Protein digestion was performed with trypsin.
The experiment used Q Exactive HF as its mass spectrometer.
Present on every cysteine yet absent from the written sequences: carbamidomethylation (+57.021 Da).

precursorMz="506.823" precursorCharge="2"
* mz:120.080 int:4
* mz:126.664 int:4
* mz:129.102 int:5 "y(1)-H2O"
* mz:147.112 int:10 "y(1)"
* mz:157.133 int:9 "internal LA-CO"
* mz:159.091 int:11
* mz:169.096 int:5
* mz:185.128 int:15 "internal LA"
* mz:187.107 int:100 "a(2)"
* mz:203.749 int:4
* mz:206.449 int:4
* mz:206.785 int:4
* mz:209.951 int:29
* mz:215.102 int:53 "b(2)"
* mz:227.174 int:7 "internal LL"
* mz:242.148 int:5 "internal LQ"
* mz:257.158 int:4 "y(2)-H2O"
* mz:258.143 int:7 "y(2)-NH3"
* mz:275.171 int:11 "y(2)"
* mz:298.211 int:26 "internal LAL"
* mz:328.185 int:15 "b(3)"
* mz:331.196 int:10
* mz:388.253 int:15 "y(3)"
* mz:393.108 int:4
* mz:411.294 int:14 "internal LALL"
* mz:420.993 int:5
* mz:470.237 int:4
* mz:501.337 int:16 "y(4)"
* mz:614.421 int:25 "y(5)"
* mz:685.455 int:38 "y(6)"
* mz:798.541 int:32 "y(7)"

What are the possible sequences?
  DVLALLLQK - 99%

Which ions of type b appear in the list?
b2 and b3.

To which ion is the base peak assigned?
The signal at m/z 187.107 is annotated a(2): the first 2 residues (DV), charge 1+, minus CO.

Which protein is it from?
Myotrophin-like (LOC116286781, A0A6P8GY91, Actinia tenebrosa), residues 49 to 57.

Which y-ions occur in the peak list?
y1, y2, y3, y4, y5, y6 and y7.